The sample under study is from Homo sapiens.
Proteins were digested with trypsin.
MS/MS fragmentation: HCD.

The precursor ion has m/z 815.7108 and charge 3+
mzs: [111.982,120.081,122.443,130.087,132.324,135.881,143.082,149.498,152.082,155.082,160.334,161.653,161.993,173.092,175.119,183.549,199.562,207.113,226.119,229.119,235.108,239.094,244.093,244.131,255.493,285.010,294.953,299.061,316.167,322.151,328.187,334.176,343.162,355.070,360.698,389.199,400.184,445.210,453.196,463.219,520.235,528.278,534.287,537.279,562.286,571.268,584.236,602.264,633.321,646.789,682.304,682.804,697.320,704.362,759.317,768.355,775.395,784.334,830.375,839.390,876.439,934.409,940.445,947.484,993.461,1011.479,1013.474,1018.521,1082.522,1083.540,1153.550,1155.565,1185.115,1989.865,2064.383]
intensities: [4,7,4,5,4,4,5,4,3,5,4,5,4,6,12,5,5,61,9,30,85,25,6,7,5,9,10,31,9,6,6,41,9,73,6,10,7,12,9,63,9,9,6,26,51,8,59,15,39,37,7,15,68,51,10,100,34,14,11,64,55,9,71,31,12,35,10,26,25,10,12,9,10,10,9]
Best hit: SFVEVNEEGTEAAAATAAIMMM(+15.99)R (0.65) or SFVEVNEEGTEAAAATAAIMM(+15.99)MR (0.30)
The site of the modification is ambiguous.
Species: Homo sapiens
Precursor neutral mass: 2444.111 Da
What each peak is, taking the likeliest candidate:
768.36 y6
235.11 b2
940.45 y8
697.32 y5
839.39 y7
463.22 b4
207.11 a2
584.24 y4
876.44 y8-CH4SO
704.36 y6-CH4SO
562.29 b5
334.18 b3
633.32 y5-CH4SO
1011.48 y9
775.40 y7-CH4SO
947.48 y9-CH4SO
229.12 internal VE
1018.52 y10-CH4SO
1082.52 y10
993.46 y9-H2O
175.12 y1
445.21 b4-H2O
1153.55 y11
389.20 y3-CH4SO
453.20 y3
316.17 b3-H2O
934.41 b8
343.16 internal EVN
520.24 y4-CH4SO
226.12 internal AAT-H2O
120.08 imm. F
244.13 internal AAT
173.09 internal AT
244.09 internal NE
322.15 y2
328.19 internal VEV
155.08 internal AT-H2O
143.08 internal AA